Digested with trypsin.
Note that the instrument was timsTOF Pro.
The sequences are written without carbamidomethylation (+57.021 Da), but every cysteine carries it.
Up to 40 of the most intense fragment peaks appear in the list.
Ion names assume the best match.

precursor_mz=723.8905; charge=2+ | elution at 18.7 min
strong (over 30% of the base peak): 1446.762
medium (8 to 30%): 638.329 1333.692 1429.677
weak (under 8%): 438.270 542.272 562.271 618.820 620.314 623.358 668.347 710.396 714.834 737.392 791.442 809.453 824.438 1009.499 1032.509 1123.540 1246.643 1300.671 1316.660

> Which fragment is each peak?
638.329 y5; 737.392 y6; 824.438 y7; 1009.499 y9; 1123.540 y10; 562.271 y10²⁺; 618.820 y11²⁺; 1333.692 y12; 438.270 b4; 623.358 b6; 710.396 b7; 809.453 b8; 1300.671 b12; 620.314 y5-H2O; 1316.660 y12-NH3; 791.442 b8-H2O

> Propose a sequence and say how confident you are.
IPLNGQSVPHEQK [near certain]